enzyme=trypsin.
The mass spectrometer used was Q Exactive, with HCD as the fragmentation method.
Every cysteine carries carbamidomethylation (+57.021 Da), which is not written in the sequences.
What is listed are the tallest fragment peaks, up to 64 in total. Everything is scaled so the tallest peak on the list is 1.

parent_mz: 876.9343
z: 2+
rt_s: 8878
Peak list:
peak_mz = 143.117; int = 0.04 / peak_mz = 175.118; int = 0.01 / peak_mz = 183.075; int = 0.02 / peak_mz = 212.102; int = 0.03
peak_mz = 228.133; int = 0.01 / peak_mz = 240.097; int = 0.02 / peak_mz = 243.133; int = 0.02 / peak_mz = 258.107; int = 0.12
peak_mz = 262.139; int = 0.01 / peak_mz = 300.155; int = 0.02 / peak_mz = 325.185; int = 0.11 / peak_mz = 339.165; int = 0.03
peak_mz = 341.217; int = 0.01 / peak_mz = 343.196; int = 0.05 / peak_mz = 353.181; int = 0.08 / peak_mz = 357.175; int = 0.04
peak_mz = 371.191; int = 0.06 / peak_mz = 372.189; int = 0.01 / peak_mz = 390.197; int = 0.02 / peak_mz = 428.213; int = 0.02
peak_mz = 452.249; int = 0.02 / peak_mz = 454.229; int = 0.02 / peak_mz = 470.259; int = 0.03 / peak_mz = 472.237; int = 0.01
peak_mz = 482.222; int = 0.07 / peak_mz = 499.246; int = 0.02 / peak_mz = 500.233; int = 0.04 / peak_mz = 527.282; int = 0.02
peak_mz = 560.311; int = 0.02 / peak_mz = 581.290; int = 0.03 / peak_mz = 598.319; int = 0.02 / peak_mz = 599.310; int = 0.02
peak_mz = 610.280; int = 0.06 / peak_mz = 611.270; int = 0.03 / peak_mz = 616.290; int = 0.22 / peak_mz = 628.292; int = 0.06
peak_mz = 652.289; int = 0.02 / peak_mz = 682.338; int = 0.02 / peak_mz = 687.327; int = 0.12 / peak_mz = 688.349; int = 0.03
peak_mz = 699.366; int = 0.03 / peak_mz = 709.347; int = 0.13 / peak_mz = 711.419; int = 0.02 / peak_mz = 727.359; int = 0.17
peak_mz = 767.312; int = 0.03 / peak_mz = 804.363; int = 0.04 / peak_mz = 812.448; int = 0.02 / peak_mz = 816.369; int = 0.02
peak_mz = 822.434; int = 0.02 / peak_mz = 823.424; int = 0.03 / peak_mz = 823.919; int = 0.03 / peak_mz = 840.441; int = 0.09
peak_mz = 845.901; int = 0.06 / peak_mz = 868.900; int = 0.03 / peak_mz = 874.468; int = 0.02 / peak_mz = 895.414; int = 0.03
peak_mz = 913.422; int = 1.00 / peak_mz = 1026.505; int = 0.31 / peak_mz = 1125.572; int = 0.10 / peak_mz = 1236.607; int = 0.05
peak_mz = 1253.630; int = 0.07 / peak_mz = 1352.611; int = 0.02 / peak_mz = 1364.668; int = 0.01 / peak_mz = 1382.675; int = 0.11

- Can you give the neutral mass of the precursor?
  Mass (neutral) 1751.854 Da, computed as (m/z − 1.00728) × 2.

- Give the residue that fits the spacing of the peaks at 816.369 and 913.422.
  The peaks are 97.053 apart, matching proline (P) with residue mass 97.053.

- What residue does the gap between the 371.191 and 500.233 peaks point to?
  Subtraction gives 129.042, which matches the residue mass of glutamate (E) (129.043).

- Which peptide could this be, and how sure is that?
  EAGIEQVIPEAPEQDK
Posterior probability: 0.99

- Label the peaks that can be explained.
  183.075: b2-H2O, 228.133: int(QV), 240.097: b3-H2O, 243.133: int(IE), 258.107: b3, 262.139: y2, 300.155: int(GIE), 339.165: int(EQV-H2O), 341.217: int(QVI), 343.196: a4, 353.181: b4-H2O, 357.175: int(EQV), 371.191: b4, 372.189: y3-H2O, 390.197: y3, 428.213: int(GIEQ), 470.259: int(IEQV), 472.237: a5, 482.222: b5-H2O, 500.233: b5, 610.280: b6-H2O, 611.270: b6-NH3, 616.290: y5, 628.292: b6, 652.289: int(PEAPEQ), 687.327: y6, 699.366: a7, 709.347: b7-H2O, 727.359: b7, 812.448: a8, 816.369: y7, 822.434: b8-H2O, 823.424: b8-NH3, 840.441: b8, 895.414: y8-H2O, 913.422: y8, 1026.505: y9, 1125.572: y10, 1236.607: y11-NH3, 1253.630: y11, 1364.668: y12-H2O, 1382.675: y12

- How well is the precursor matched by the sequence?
  The deviation from the calculated m/z of 876.9362 is -2.1 ppm.

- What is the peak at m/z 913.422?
  m/z 913.422: y8, the last 8 residues (PEAPEQDK), charge 1+.

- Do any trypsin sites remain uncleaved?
  It has none.

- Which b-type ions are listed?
  b3, b4, b5, b6, b7 and b8.